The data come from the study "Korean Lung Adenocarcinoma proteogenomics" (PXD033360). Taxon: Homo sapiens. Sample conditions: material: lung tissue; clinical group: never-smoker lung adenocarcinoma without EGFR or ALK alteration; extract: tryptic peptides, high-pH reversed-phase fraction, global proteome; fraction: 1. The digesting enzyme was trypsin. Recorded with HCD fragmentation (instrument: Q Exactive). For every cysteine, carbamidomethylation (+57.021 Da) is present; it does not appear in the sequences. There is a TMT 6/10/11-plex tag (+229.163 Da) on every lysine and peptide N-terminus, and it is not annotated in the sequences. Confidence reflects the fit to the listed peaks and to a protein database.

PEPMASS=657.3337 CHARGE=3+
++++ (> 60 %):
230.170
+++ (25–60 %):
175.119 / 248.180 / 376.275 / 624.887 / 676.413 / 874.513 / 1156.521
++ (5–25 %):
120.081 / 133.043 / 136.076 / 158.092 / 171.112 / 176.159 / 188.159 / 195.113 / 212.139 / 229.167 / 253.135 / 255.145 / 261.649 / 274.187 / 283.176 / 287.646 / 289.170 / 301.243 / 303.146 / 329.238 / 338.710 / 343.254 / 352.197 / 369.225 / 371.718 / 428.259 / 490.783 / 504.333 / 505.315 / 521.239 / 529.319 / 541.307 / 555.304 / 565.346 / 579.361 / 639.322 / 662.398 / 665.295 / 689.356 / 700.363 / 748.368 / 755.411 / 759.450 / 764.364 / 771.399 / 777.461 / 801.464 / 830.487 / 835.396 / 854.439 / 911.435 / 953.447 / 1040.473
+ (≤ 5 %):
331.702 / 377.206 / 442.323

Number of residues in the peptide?
Number of residues: 15.

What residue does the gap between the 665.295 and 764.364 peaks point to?
Measured gap 99.069 versus residue mass 99.068: a match to valine (V).

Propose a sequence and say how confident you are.
M[+15.9949]QCVATCPTPPLPPR - 99%

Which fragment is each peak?
  175.119 y1 +R
  369.225 y3 +PP
  579.361 y5 +PL
  676.413 y6 +P
  338.710 y6++
  777.461 y7 +T
  874.513 y8 +P
  377.206 b1 +M[+15.9949]
  665.295 b3 +QC
  764.364 b4 +V
  835.396 b5 +A
  158.092 y1-NH3
  255.145 y2-NH3
  352.197 y3-NH3
  759.450 y7-H2O
  700.363 b4-CH4SO
  771.399 b5-CH4SO
  133.043 imm. C(cam)
  230.170 whole tag

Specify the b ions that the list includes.
b1, b3, b4 and b5.